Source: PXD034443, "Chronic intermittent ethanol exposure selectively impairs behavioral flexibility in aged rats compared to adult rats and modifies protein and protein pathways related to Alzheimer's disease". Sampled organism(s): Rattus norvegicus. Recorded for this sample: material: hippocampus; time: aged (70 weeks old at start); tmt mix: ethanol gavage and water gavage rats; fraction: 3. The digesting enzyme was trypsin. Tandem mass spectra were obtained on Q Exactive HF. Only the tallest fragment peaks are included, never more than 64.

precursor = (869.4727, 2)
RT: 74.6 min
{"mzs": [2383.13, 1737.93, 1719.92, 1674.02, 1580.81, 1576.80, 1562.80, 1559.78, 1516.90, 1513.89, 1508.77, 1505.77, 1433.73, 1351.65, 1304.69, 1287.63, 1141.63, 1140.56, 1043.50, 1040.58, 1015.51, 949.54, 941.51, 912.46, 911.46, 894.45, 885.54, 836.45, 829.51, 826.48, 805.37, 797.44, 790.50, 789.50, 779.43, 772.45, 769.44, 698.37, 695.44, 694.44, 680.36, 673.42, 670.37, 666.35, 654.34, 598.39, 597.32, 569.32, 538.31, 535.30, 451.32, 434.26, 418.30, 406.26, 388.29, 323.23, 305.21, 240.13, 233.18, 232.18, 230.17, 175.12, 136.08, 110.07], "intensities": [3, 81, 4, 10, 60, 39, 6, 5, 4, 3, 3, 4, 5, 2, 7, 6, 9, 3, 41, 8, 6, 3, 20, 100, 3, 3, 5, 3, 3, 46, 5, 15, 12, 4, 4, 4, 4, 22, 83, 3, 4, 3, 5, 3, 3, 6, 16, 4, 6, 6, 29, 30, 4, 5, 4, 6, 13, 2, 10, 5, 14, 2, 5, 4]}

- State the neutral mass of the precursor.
  The m/z less the proton mass (1.00728), all multiplied by 2, is 1736.931 Da.

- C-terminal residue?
  Lysine, K.

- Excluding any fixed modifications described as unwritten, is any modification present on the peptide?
  Yes, list a TMTpro tag on the N-terminus and a TMTpro tag on K9.

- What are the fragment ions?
  y(1) +K[TMTpro] 451.32
y(2) +F 598.39
y(3) +P 695.44
y(4) +M 826.48
y(5) +D 941.51
y(6) +V 1040.58
y(7) +T 1141.63
y(8) +Y 1304.69
b(1) +[TMTpro]-E 434.26
b(2) +Y 597.32
b(3) +T 698.37
b(4) +V 797.44
b(5) +D 912.46
b(6) +M 1043.50
b(7) +P 1140.56
b(8) +F 1287.63
b(3)-H2O 680.36
b(4)-H2O 779.43
b(5)-H2O 894.45
a(1) 406.26
a(2) 569.32
a(3) 670.37
a(4) 769.44
a(6) 1015.51
precursor 1737.93
imm. Y 136.08
cleaved tag 305.21

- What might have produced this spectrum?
  [TMTpro]-EYTVDMPFK[TMTpro]
Probability: 99%
Alternative assignments: none found